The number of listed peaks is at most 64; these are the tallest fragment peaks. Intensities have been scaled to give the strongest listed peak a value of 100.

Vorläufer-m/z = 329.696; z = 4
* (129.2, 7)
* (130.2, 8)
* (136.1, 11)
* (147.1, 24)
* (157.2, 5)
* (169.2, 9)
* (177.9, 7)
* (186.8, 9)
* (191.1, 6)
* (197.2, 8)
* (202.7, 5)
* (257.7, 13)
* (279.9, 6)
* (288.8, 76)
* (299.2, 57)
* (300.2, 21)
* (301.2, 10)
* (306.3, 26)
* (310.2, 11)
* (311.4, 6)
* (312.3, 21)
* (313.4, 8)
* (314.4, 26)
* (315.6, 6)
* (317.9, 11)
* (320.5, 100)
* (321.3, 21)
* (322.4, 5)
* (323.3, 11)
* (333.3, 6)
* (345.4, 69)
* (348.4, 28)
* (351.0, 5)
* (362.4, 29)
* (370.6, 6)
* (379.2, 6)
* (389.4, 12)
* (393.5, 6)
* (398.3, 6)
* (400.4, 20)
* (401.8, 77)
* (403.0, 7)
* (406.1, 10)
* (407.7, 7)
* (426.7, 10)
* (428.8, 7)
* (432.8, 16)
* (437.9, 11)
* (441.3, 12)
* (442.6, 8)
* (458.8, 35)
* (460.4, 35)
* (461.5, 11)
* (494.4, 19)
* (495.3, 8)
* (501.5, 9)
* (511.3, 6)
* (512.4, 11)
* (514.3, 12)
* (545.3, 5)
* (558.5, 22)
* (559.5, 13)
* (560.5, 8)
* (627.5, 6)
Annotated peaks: 147.1 (y1 +K); 288.8 (y5^2+); 345.4 (y6^2+ +L); 401.8 (y7^2+ +L); 458.8 (y8^2+ +N); 400.4 (b4); 514.3 (b5 +N); 257.7 (b5^2+); 627.5 (b6 +L); 314.4 (b6^2+)
Candidate: KATVNLLGDEKK, 0.99
Modified residues: none; Intensity explained: 33%; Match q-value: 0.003; Protein's organism: Mus musculus; Observed mass: 1314.755 Da; Order not fixed by the main ion series: K1-V4, G8-K11

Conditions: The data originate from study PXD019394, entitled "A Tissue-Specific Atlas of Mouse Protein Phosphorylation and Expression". The biological material was derived from Mus musculus. Conditions of this sample: run type: fraction series; material: brain; extract: whole proteome, in-gel tryptic digest; fraction: 11. The proteins had been digested by trypsin. MS2 spectra: CID, acquired on LTQ Orbitrap. Fragment tolerance: 0.5 m/z.